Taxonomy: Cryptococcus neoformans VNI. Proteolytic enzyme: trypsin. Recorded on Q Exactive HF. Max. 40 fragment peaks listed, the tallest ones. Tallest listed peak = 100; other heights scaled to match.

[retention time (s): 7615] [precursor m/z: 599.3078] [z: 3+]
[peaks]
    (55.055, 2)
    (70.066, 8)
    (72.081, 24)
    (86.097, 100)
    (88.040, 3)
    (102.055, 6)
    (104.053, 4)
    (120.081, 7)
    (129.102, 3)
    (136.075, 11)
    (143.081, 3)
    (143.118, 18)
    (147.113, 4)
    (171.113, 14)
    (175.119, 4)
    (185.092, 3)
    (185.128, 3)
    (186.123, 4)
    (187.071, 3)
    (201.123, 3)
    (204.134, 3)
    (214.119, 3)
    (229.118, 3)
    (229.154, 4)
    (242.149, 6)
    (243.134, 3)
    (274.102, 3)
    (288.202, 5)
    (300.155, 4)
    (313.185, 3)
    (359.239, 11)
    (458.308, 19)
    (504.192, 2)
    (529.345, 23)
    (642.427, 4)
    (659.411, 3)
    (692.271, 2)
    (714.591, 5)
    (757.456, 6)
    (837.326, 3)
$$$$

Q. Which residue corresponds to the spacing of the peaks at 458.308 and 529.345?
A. The interval measures 71.037 and matches alanine (A), residue mass 71.037.

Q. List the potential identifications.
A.
1. SGETESTYIADLAVALR, 99%

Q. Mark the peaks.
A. imm. V = 72.081, imm. L/I = 86.097, imm. D = 88.040, imm. E = 102.055, imm. Y = 136.075, internal AV-CO = 143.118, internal AV = 171.113, y1 = 175.119, internal IA = 185.128, internal GE = 187.071, internal DL-CO = 201.123, internal DL = 229.118, internal AVA = 242.149, b3 = 274.102, y2 = 288.202, internal IAD = 300.155, y3 = 359.239, y4 = 458.308, b5 = 504.192, y5 = 529.345, y6 = 642.427, b7 = 692.271, y7 = 757.456, b8-H2O = 837.326

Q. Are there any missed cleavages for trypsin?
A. No.

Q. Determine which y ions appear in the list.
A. y1, y2, y3, y4, y5, y6 and y7.

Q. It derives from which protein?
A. phosphopyruvate hydratase (CNAG_03072, J9VGV0), residues 375 to 391.